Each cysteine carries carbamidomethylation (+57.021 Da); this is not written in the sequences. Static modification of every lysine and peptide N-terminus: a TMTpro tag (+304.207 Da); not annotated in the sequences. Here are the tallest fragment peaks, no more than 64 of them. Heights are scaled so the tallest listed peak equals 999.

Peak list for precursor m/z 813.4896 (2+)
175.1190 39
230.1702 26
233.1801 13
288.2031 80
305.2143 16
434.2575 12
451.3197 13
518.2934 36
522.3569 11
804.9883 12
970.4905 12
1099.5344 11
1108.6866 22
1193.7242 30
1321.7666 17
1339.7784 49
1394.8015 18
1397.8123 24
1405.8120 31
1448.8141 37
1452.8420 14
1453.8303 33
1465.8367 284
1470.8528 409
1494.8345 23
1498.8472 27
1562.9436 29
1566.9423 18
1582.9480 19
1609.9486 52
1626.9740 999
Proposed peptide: EKIETELR 90%
Modifications: only the fixed ones
Elemental formula: C59[13C]14H126N14[15N]4O22
Calculated mass: 1624.9645 Da
Precursor error: +0.1 ppm
Cleavages seen: 4 of 7
Species: Python bivittatus
Neutral mass: 1624.965 Da
Assignments:
175.1190 39 y1
230.1702 26 unknown
233.1801 13 unknown
288.2031 80 y2
305.2143 16 cleaved tag
434.2575 12 b1
451.3197 13 unknown
518.2934 36 y4
522.3569 11 unknown
804.9883 12 unknown
970.4905 12 unknown
1099.5344 11 unknown
1108.6866 22 b4
1193.7242 30 unknown
1321.7666 17 unknown
1339.7784 49 unknown
1394.8015 18 unknown
1397.8123 24 unknown
1405.8120 31 unknown
1448.8141 37 unknown
1452.8420 14 unknown
1453.8303 33 unknown
1465.8367 284 unknown
1470.8528 409 unknown
1494.8345 23 unknown
1498.8472 27 unknown
1562.9436 29 unknown
1566.9423 18 unknown
1582.9480 19 unknown
1609.9486 52 unknown
1626.9740 999 unknown

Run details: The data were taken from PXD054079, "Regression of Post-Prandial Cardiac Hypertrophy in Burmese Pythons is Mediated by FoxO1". Sampled organism(s): Python bivittatus. Recorded for this sample: material: heart ventricle tissue; mixed: pooled feeding timepoints (TMT multiplex). Protease used: trypsin. The mass spectrometer was Q Exactive HF-X. These are deconvoluted peaks, so an ion of higher charge, the precursor included, can appear at its 1+ m/z.